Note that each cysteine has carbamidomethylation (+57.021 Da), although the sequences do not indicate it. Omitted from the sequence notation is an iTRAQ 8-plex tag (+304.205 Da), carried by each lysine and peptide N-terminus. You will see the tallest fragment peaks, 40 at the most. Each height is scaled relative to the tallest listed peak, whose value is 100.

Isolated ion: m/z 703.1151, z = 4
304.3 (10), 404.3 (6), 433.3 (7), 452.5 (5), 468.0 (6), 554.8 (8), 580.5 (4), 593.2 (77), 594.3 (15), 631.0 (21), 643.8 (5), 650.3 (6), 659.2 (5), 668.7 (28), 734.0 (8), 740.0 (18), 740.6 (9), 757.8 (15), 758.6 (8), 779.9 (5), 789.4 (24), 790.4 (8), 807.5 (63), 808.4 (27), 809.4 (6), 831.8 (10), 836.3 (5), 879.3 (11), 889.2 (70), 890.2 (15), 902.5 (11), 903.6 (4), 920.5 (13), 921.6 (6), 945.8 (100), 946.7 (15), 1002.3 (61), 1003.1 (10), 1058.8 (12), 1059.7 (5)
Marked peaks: y(2) (304.3), y(3) (433.3), y(4) (593.2), y(6) (807.5), y(6)(2+) (404.3), y(7) (920.5), b(1) (452.5), b(2) (580.5), b(7)(2+) (757.8), b(8)(2+) (831.8), b(9)(2+) (889.2), b(10)(2+) (945.8), b(11)(2+) (1002.3), y(6)-18 (789.4), y(7)-18 (902.5), y(14)(2+) or b(12)(2+) (1058.8), y(4) iso1 (594.3), y(6)-18 iso1 (790.4), y(6) iso1 (808.4), y(7) iso1 (921.6)
Peptide: FQNCKDLFDLILTCEER
P(correct): 0.99
Other possibilities: none found
PTMs: only the fixed ones | Calculated monoisotopic mass: 2808.4400 Da | Error: -3.1 ppm | Bond coverage: 10 of 16 | Measured neutral mass: 2808.431 Da | Stretches of unproven order: N3-L7, L12-T13, E16-R17

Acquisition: Species: Rattus rattus. The sample: material: INS-1E insulinoma cells; strain: INS-1E. For digestion, trypsin was used. The fragmentation method was CID, and the measurements were made on LTQ Orbitrap Velos. Fragment masses are of low resolution, good to about 0.5 m/z.